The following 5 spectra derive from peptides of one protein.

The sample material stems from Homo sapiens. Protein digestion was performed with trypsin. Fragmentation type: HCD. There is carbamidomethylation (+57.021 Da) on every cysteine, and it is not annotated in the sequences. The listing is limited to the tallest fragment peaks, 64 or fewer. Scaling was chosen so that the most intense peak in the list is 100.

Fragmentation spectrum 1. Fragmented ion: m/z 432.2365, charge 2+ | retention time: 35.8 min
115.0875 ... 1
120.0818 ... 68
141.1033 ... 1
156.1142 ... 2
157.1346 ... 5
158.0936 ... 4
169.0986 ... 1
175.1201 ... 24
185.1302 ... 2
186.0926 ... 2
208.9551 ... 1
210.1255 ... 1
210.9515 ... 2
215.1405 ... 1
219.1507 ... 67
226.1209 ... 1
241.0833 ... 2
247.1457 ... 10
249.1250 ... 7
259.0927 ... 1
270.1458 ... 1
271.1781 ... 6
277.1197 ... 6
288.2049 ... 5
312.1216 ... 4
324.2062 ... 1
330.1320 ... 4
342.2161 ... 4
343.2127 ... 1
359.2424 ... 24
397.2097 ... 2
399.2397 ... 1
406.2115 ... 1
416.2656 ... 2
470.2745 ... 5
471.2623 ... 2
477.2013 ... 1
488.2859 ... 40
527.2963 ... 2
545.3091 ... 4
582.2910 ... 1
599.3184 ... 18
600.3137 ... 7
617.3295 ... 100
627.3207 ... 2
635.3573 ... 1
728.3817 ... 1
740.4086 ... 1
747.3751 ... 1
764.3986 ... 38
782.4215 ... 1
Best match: VFQ[Deamidated]EALR, 99%
Peaks accounted for:
115.0875 ... 1 [?]
120.0818 ... 68 [Imm-F]
141.1033 ... 1 [?]
156.1142 ... 2 [?]
157.1346 ... 5 [internal-AL-CO]
158.0936 ... 4 [y1-NH3]
169.0986 ... 1 [?]
175.1201 ... 24 [y1]
185.1302 ... 2 [internal-AL]
186.0926 ... 2 [?]
208.9551 ... 1 [?]
210.1255 ... 1 [?]
210.9515 ... 2 [?]
215.1405 ... 1 [?]
219.1507 ... 67 [a2]
226.1209 ... 1 [?]
241.0833 ... 2 [internal-Q[Deamidated]E-H2O]
247.1457 ... 10 [b2]
249.1250 ... 7 [internal-FQ[Deamidated]-CO]
259.0927 ... 1 [internal-Q[Deamidated]E]
270.1458 ... 1 [?]
271.1781 ... 6 [y2-NH3]
277.1197 ... 6 [internal-FQ[Deamidated]]
288.2049 ... 5 [y2]
312.1216 ... 4 [internal-Q[Deamidated]EA-H2O]
324.2062 ... 1 [?]
330.1320 ... 4 [internal-Q[Deamidated]EA]
342.2161 ... 4 [y3-NH3]
343.2127 ... 1 [?]
359.2424 ... 24 [y3]
397.2097 ... 2 [?]
399.2397 ... 1 [?]
406.2115 ... 1 [?]
416.2656 ... 2 [?]
470.2745 ... 5 [y4-H2O]
471.2623 ... 2 [y4-NH3]
477.2013 ... 1 [internal-FQ[Deamidated]EA]
488.2859 ... 40 [y4]
527.2963 ... 2 [?]
545.3091 ... 4 [?]
582.2910 ... 1 [?]
599.3184 ... 18 [y5-H2O]
600.3137 ... 7 [?]
617.3295 ... 100 [y5]
627.3207 ... 2 [?]
635.3573 ... 1 [?]
728.3817 ... 1 [?]
740.4086 ... 1 [?]
747.3751 ... 1 [y6-NH3]
764.3986 ... 38 [y6]
782.4215 ... 1 [?]

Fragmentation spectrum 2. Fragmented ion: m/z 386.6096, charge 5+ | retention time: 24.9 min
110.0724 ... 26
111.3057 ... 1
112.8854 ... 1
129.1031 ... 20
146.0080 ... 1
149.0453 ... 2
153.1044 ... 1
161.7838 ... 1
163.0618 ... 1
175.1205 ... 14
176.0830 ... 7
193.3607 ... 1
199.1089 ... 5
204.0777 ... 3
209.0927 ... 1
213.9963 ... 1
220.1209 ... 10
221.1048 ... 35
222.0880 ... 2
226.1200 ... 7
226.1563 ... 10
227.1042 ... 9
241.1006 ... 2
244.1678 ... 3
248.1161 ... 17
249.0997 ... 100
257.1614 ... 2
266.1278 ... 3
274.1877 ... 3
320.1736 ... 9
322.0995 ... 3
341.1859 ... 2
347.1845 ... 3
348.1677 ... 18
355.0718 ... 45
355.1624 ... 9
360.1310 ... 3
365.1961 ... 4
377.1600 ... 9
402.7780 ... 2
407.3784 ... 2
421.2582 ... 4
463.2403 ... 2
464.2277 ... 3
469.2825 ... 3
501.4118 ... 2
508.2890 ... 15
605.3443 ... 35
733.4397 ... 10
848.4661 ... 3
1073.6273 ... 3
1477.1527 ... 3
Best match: QHVPEQHPKDKPSFVR, 99%
Peaks accounted for:
110.0724 ... 26 [Imm-H]
111.3057 ... 1 [?]
112.8854 ... 1 [?]
129.1031 ... 20 [?]
146.0080 ... 1 [?]
149.0453 ... 2 [?]
153.1044 ... 1 [?]
161.7838 ... 1 [?]
163.0618 ... 1 [?]
175.1205 ... 14 [y1]
176.0830 ... 7 [?]
193.3607 ... 1 [?]
199.1089 ... 5 [internal-PE-CO]
204.0777 ... 3 [?]
209.0927 ... 1 [internal-PE-H2O]
213.9963 ... 1 [?]
220.1209 ... 10 [?]
221.1048 ... 35 [?]
222.0880 ... 2 [?]
226.1200 ... 7 [?]
226.1563 ... 10 [internal-PK]
227.1042 ... 9 [internal-PE]
241.1006 ... 2 [?]
244.1678 ... 3 [?]
248.1161 ... 17 [b2-H2O]
249.0997 ... 100 [b2-NH3]
257.1614 ... 2 [y2-NH3]
266.1278 ... 3 [b2]
274.1877 ... 3 [y2]
320.1736 ... 9 [?]
322.0995 ... 3 [?]
341.1859 ... 2 [internal-PKD]
347.1845 ... 3 [b3-H2O]
348.1677 ... 18 [b3-NH3]
355.0718 ... 45 [?]
355.1624 ... 9 [internal-PEQ]
360.1310 ... 3 [?]
365.1961 ... 4 [b3]
377.1600 ... 9 [?]
402.7780 ... 2 [?]
407.3784 ... 2 [?]
421.2582 ... 4 [y3]
463.2403 ... 2 [?]
464.2277 ... 3 [?]
469.2825 ... 3 [internal-PKDK]
501.4118 ... 2 [?]
508.2890 ... 15 [y4]
605.3443 ... 35 [y5]
733.4397 ... 10 [y6]
848.4661 ... 3 [y7]
1073.6273 ... 3 [y9]
1477.1527 ... 3 [?]

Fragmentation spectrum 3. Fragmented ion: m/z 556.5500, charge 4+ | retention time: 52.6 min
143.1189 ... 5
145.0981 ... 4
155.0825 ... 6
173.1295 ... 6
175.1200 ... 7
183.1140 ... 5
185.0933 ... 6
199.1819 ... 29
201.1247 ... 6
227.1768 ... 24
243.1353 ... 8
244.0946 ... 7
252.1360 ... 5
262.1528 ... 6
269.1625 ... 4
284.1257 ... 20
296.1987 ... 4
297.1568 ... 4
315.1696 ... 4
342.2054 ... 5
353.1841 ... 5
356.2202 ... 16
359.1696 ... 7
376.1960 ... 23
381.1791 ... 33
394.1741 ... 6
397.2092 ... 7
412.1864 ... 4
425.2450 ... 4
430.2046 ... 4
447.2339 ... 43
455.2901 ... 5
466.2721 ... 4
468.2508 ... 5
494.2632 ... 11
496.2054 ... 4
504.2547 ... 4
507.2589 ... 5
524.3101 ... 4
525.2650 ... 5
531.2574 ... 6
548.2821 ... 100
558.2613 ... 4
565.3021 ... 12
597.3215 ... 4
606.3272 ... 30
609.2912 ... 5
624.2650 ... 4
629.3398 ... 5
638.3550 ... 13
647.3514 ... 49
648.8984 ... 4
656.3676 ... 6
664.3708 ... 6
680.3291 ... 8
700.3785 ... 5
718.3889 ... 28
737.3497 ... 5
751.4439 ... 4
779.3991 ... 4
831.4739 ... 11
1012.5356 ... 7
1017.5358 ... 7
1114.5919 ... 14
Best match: ILEVGGSLQDPPGELAVTANSR, 99%
Peaks accounted for:
143.1189 ... 5 [?]
145.0981 ... 4 [?]
155.0825 ... 6 [internal-PG]
173.1295 ... 6 [internal-SL-CO]
175.1200 ... 7 [y1]
183.1140 ... 5 [internal-SL-H2O]
185.0933 ... 6 [?]
199.1819 ... 29 [a2]
201.1247 ... 6 [internal-SL]
227.1768 ... 24 [b2]
243.1353 ... 8 [internal-LE]
244.0946 ... 7 [internal-QD]
252.1360 ... 5 [internal-PPG]
262.1528 ... 6 [y2]
269.1625 ... 4 [?]
284.1257 ... 20 [internal-PGE]
296.1987 ... 4 [?]
297.1568 ... 4 [?]
315.1696 ... 4 [internal-GGSL]
342.2054 ... 5 [internal-LEV]
353.1841 ... 5 [?]
356.2202 ... 16 [b3]
359.1696 ... 7 [y3-NH3]
376.1960 ... 23 [y3]
381.1791 ... 33 [internal-PPGE]
394.1741 ... 6 [?]
397.2092 ... 7 [internal-PGEL]
412.1864 ... 4 [?]
425.2450 ... 4 [?]
430.2046 ... 4 [y4-NH3]
447.2339 ... 43 [y4]
455.2901 ... 5 [b4]
466.2721 ... 4 [?]
468.2508 ... 5 [internal-PGELA]
494.2632 ... 11 [internal-PPGEL]
496.2054 ... 4 [?]
504.2547 ... 4 [?]
507.2589 ... 5 [?]
524.3101 ... 4 [?]
525.2650 ... 5 [?]
531.2574 ... 6 [y5-NH3]
548.2821 ... 100 [y5]
558.2613 ... 4 [?]
565.3021 ... 12 [internal-PPGELA]
597.3215 ... 4 [y12-H2O(2+)]
606.3272 ... 30 [y12(2+)]
609.2912 ... 5 [?]
624.2650 ... 4 [?]
629.3398 ... 5 [y6-H2O]
638.3550 ... 13 [b7-H2O]
647.3514 ... 49 [y6]
648.8984 ... 4 [?]
656.3676 ... 6 [b7]
664.3708 ... 6 [?]
680.3291 ... 8 [?]
700.3785 ... 5 [y7-H2O]
718.3889 ... 28 [y7]
737.3497 ... 5 [?]
751.4439 ... 4 [b8-H2O]
779.3991 ... 4 [?]
831.4739 ... 11 [y8]
1012.5356 ... 7 [b10]
1017.5358 ... 7 [y10]
1114.5919 ... 14 [y11]

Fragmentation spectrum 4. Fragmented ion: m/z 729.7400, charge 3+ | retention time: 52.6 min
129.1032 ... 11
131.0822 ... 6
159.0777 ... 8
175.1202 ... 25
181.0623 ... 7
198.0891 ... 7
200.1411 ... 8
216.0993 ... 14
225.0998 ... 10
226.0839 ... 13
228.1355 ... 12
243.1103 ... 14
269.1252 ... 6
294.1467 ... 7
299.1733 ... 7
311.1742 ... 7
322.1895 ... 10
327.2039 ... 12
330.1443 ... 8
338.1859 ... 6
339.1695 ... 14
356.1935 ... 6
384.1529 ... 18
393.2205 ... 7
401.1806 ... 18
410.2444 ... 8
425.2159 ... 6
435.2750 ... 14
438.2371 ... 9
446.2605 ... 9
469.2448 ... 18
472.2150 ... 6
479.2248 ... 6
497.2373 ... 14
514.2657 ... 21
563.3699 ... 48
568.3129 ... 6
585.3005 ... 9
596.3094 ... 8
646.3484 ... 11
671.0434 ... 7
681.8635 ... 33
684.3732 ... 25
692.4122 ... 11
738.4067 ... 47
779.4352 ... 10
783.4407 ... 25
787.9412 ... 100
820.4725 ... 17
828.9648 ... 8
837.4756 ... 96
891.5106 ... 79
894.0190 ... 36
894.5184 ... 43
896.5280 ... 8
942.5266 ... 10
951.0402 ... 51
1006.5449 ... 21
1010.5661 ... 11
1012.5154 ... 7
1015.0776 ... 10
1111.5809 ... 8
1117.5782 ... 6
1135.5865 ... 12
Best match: ASQNLVVLAREDAGAEKIFR, 99%
Peaks accounted for:
129.1032 ... 11 [?]
131.0822 ... 6 [a2]
159.0777 ... 8 [b2]
175.1202 ... 25 [y1]
181.0623 ... 7 [?]
198.0891 ... 7 [internal-SQ-H2O]
200.1411 ... 8 [internal-NL-CO]
216.0993 ... 14 [internal-SQ]
225.0998 ... 10 [?]
226.0839 ... 13 [?]
228.1355 ... 12 [internal-NL]
243.1103 ... 14 [internal-QN]
269.1252 ... 6 [b3-H2O]
294.1467 ... 7 [?]
299.1733 ... 7 [?]
311.1742 ... 7 [?]
322.1895 ... 10 [y2]
327.2039 ... 12 [internal-NLV]
330.1443 ... 8 [internal-SQN]
338.1859 ... 6 [?]
339.1695 ... 14 [?]
356.1935 ... 6 [internal-QNL]
384.1529 ... 18 [b4-NH3]
393.2205 ... 7 [?]
401.1806 ... 18 [b4]
410.2444 ... 8 [?]
425.2159 ... 6 [?]
435.2750 ... 14 [y3]
438.2371 ... 9 [?]
446.2605 ... 9 [y8(2+)]
469.2448 ... 18 [?]
472.2150 ... 6 [internal-ARED]
479.2248 ... 6 [?]
497.2373 ... 14 [b5-NH3]
514.2657 ... 21 [b5]
563.3699 ... 48 [y4]
568.3129 ... 6 [?]
585.3005 ... 9 [?]
596.3094 ... 8 [b6-NH3]
646.3484 ... 11 [y11(2+)]
671.0434 ... 7 [?]
681.8635 ... 33 [y12(2+)]
684.3732 ... 25 [b13(2+)]
692.4122 ... 11 [y5]
738.4067 ... 47 [y13(2+)]
779.4352 ... 10 [y14-NH3(2+)]
783.4407 ... 25 [?]
787.9412 ... 100 [y14(2+)]
820.4725 ... 17 [y7]
828.9648 ... 8 [y15-NH3(2+)]
837.4756 ... 96 [y15(2+)]
891.5106 ... 79 [y8]
894.0190 ... 36 [y16(2+)]
894.5184 ... 43 [y16(2+) isotope]
896.5280 ... 8 [b9]
942.5266 ... 10 [y17-NH3(2+)]
951.0402 ... 51 [y17(2+)]
1006.5449 ... 21 [y9]
1010.5661 ... 11 [?]
1012.5154 ... 7 [?]
1015.0776 ... 10 [y18(2+)]
1111.5809 ... 8 [?]
1117.5782 ... 6 [y10-H2O]
1135.5865 ... 12 [y10]

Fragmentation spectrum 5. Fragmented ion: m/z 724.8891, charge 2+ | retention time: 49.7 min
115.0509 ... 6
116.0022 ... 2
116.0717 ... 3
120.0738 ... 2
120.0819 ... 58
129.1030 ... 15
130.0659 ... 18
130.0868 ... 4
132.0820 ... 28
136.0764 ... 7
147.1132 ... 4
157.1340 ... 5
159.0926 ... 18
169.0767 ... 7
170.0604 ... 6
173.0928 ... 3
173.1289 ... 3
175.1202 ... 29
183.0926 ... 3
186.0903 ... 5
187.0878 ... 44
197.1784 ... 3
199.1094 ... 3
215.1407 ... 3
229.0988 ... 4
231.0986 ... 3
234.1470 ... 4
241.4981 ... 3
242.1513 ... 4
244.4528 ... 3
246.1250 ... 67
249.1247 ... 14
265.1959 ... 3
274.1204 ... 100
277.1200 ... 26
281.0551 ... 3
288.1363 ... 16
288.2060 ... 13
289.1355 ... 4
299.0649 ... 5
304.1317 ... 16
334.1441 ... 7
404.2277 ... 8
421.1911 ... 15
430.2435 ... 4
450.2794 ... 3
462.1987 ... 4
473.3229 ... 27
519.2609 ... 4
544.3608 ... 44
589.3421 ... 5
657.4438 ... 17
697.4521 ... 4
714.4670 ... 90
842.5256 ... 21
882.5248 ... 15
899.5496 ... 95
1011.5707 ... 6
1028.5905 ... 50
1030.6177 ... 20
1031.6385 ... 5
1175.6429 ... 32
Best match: SWFEGQGLAGKLR, 99%
Peaks accounted for:
115.0509 ... 6 [?]
116.0022 ... 2 [?]
116.0717 ... 3 [?]
120.0738 ... 2 [?]
120.0819 ... 58 [Imm-F]
129.1030 ... 15 [?]
130.0659 ... 18 [?]
130.0868 ... 4 [?]
132.0820 ... 28 [?]
136.0764 ... 7 [?]
147.1132 ... 4 [?]
157.1340 ... 5 [?]
159.0926 ... 18 [Imm-W]
169.0767 ... 7 [?]
170.0604 ... 6 [?]
173.0928 ... 3 [?]
173.1289 ... 3 [?]
175.1202 ... 29 [y1]
183.0926 ... 3 [?]
186.0903 ... 5 [internal-GQ]
187.0878 ... 44 [?]
197.1784 ... 3 [?]
199.1094 ... 3 [?]
215.1407 ... 3 [?]
229.0988 ... 4 [?]
231.0986 ... 3 [?]
234.1470 ... 4 [?]
241.4981 ... 3 [?]
242.1513 ... 4 [internal-GLA]
244.4528 ... 3 [?]
246.1250 ... 67 [a2]
249.1247 ... 14 [internal-FE-CO]
265.1959 ... 3 [?]
274.1204 ... 100 [b2]
277.1200 ... 26 [internal-FE]
281.0551 ... 3 [?]
288.1363 ... 16 [?]
288.2060 ... 13 [y2]
289.1355 ... 4 [?]
299.0649 ... 5 [?]
304.1317 ... 16 [?]
334.1441 ... 7 [internal-FEG]
404.2277 ... 8 [?]
421.1911 ... 15 [b3]
430.2435 ... 4 [?]
450.2794 ... 3 [y9(2+)]
462.1987 ... 4 [internal-FEGQ]
473.3229 ... 27 [y4]
519.2609 ... 4 [?]
544.3608 ... 44 [y5]
589.3421 ... 5 [?]
657.4438 ... 17 [y6]
697.4521 ... 4 [?]
714.4670 ... 90 [y7]
842.5256 ... 21 [y8]
882.5248 ... 15 [y9-NH3]
899.5496 ... 95 [y9]
1011.5707 ... 6 [y10-NH3]
1028.5905 ... 50 [y10]
1030.6177 ... 20 [?]
1031.6385 ... 5 [?]
1175.6429 ... 32 [?]

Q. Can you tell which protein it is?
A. Protein unc-45 homolog A (UNC45A, Q9H3U1).

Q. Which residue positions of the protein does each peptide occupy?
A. VFQEALR (127-133), ASQNLVVLAREDAGAEKIFR (174-193), ILEVGGSLQDPPGELAVTANSR (347-368), SWFEGQGLAGKLR (401-413), QHVPEQHPKDKPSFVR (618-633).

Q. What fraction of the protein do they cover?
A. 78 of 944 residues, which is 8%.